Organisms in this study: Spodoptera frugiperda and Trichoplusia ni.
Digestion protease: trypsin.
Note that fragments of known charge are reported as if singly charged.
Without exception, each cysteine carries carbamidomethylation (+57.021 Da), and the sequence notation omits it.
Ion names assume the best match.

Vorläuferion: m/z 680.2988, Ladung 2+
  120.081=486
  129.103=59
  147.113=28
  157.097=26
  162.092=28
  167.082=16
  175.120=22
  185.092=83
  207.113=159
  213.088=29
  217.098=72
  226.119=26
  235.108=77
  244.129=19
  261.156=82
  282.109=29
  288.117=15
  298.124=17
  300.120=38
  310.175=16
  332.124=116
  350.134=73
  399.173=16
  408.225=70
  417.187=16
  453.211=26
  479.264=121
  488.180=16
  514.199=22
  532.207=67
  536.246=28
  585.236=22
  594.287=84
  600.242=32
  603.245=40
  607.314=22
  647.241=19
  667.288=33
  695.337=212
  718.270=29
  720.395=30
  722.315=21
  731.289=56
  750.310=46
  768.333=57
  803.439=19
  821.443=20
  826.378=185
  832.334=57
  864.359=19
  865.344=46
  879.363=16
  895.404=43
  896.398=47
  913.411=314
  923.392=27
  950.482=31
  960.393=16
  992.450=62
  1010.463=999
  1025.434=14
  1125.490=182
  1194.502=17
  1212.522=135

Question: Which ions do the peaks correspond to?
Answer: 147.11: y1 +K | 261.16: y2 +N | 408.23: y3 +F | 479.26: y4 +A | 594.29: y5 +D | 695.34: y6 +T | 826.38: y7 +M | 913.41: y8 +S | 1010.46: y9 +P | 1125.49: y10 +D | 1212.52: y11 +S | 235.11: b2 +FS | 350.13: b3 +D | 129.10: y1-18 | 244.13: y2-17 | 895.40: y8-18 | 992.45: y9-18 | 1194.50: y11-18 | 217.10: b2-18 | 332.12: b3-18 | 207.11: a2 | 157.10: int. PS-28 | 167.08: int. PS-18 | 185.09: int. PS | 213.09: int. DP | 282.11: int. SDP-18 | 288.12: int. TDA | 300.12: int. SDP | 532.21: int. PSMTD | 603.25: int. PSMTDA | 120.08: imm F

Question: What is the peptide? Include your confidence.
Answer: FSDPSMTDAFNK (prob. 99%)

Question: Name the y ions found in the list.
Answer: y1, y2, y3, y4, y5, y6, y7, y8, y9, y10 and y11.

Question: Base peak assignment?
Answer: That peak, m/z 1010.463, is y9: the last 9 residues (PSMTDAFNK), charge 1+.